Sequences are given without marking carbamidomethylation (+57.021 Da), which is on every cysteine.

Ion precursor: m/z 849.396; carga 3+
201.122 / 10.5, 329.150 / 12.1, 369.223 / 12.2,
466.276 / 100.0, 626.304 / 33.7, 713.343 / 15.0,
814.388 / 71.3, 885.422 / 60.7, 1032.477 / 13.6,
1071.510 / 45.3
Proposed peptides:
  VTVNDPWGYGGSLEWATSCPPPR, probability 90%
Share of listed intensity explained: 97%
Bond coverage: 9 of 22
Neutral mass: 2545.166 Da
Residues whose order the peaks leave open: V1-T2, V3-P6, W7-Y9, G10-E14, S18-C19, P21-R23
Fragment annotation: 466.276 [y4], 814.388 [y7], 885.422 [y8], 1071.510 [y9], 626.304 [b6], 713.343 [y6], 1032.477 [b9], 369.223 [y3], 201.122 [b2]

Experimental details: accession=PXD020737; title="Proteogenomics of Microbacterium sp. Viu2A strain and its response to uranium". The sample derives from Microbacterium sp. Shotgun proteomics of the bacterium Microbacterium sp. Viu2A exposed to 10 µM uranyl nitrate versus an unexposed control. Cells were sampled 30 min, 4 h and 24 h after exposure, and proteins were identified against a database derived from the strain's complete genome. Sample details: strain: Viu2A. The proteins had been digested by trypsin. Spectra were acquired on Q Exactive HF.